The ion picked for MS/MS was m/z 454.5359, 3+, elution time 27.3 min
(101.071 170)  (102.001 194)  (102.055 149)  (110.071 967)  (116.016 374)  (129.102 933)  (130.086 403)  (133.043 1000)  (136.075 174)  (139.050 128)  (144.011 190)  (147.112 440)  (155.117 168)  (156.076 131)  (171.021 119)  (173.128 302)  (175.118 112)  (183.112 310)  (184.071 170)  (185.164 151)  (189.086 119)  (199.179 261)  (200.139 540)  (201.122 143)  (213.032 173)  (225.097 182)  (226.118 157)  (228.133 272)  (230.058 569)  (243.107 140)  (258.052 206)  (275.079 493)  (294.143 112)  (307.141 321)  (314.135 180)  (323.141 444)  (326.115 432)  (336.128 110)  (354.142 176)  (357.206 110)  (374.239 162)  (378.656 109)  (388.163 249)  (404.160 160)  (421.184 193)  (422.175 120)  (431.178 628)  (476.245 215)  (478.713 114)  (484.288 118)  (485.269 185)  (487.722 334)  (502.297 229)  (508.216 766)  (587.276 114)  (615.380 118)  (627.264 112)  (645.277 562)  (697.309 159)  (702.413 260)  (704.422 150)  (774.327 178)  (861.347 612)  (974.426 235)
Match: C(cam)NLLSEHSNC(cam)K
Match confidence: 99%
Modifications: carbamidomethylation on C1 and carbamidomethylation on C10 | Theoretical neutral mass: 1360.5864 Da | Bonds covered: 8 of 10 | Protein match: Integrin beta (MEDL_31186, A0A8S3SKP9) | Residues: 94-104 | Neutral mass: 1360.586 Da | Order not shown by the fragments: C1-N2, S5-E6
Peak assignments: imm E 102.055; imm H 110.071; y1-H2O 129.102; y1-NH3 130.086; a1 133.043; y1 147.112; LS-CO internal 173.128; LS-H2O internal 183.112; NL-CO internal 200.139; LS internal 201.122; HS internal 225.097; NL internal 228.133; b2-NH3 258.052; b2 275.079; y2 307.141; y5-H2O²⁺ 314.135; y5²⁺ 323.141; SEH-H2O internal 336.128; SEH internal 354.142; y6-H2O²⁺ 378.656; b3 388.163; y3-NH3 404.160; y3 421.184; y7-H2O²⁺ 422.175; y7²⁺ 431.178; y8-H2O²⁺ 478.713; y8²⁺ 487.722; y4 508.216; y5-H2O 627.264; y5 645.277; y7 861.347; y8 974.426

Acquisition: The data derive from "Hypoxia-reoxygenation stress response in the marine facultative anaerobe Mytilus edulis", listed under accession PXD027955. Species: Mytilus edulis. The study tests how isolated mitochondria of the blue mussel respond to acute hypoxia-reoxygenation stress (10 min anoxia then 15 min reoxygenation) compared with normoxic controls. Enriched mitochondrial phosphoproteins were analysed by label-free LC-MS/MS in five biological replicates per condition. Sample conditions: material: digestive gland mitochondria; extract: phosphoprotein enrichment; treatment: normoxic control. enzyme=trypsin. Measurements were performed with Q Exactive as the instrument.